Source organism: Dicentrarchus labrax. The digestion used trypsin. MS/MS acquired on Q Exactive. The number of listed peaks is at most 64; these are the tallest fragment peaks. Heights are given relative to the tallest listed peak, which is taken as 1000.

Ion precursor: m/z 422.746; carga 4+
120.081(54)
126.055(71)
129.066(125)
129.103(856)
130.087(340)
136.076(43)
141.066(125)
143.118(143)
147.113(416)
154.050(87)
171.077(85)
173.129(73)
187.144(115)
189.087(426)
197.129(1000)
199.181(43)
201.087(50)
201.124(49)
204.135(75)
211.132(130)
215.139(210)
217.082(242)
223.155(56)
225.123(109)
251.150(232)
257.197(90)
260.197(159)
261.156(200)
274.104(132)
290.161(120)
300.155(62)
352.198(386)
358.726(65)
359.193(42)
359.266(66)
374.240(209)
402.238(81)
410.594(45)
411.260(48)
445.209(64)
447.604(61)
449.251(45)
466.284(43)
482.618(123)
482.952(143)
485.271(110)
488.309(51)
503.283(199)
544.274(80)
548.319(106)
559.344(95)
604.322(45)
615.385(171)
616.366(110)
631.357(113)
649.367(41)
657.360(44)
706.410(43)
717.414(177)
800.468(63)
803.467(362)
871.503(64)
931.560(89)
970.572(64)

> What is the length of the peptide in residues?
Its length is 15 residues.

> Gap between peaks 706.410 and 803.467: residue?
A difference of 97.057 is observed; it matches proline (P), residue mass 97.053.

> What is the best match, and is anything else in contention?
ELSEGIKKPFAEVIK
Reliability: 0.99

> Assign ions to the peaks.
147.113  y1
260.197  y2
359.266  y3
488.309  y4
559.344  y5
706.410  y6
803.467  y7
402.238  y7^2
931.560  y8
466.284  y8^2
615.385  y11^2
410.594  y11^3
482.618  y13^3
129.103  y1-H2O
130.087  y1-NH3
225.123  b2-H2O
215.139  a2
274.104  internal-SEG
300.155  internal-EGI
445.209  internal-PFAE
544.274  internal-PFAEV
657.360  internal-PFAEVI
120.081  immonium F
482.952  y13^3 M+1
Looks chimeric with: HLTPVTLELGGK (3+, m/z 422.25): y2 204.135, b2 251.150, y3 261.156, b3 352.198, y4 374.240, b4 449.251, y5 503.283, b5 548.319, y6 616.366, b6 649.367, y7 717.414